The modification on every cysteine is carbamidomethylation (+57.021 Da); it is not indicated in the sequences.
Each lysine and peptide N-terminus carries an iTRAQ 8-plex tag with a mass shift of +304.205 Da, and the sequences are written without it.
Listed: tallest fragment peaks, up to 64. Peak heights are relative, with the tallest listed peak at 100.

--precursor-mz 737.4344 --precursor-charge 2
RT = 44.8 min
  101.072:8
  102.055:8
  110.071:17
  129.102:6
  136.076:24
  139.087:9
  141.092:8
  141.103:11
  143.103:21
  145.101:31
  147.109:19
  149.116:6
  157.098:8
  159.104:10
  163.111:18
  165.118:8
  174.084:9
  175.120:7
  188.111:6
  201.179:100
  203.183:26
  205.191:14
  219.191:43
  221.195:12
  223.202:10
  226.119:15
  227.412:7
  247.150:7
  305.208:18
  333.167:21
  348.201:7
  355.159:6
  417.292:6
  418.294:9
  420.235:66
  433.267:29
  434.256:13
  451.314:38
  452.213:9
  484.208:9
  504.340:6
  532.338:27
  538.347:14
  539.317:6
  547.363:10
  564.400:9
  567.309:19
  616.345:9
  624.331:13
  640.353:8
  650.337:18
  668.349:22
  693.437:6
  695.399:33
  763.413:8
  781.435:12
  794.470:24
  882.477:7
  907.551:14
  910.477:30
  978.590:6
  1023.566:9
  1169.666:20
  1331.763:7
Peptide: DFTLELK
Confidence in the match: 0.90
PTMs: only the fixed ones | Molecular formula: C54[13C]14H112N14[15N]2O19 | Precursor error: -10.7 ppm | Matched intensity: 28% | Cleavages seen: 6 of 6 | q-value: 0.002 | Residues the ladder does not order: none
Peak labels: y1+ (451.314), y2+ (564.400), y3+ (693.437), b1+ (420.235), b2+ (567.309), b3+ (668.349), b4+ (781.435), b5+ (910.477), b6+ (1023.566), y2-NH3+ (547.363), b3-H2O+ (650.337), b4-H2O+ (763.413), a2+ (539.317), a3+ (640.353), a5+ (882.477), Imm-E (102.055), whole tag (305.208)

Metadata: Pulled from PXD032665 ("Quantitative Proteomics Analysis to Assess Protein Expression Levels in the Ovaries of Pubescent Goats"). Organism: Capra hircus. Experimental condition: strain: Anhui white goat; material: ovary; itraq mix: prepubertal and pubertal ovaries. Proteins were cut into peptides with trypsin. MS used: Q Exactive HF.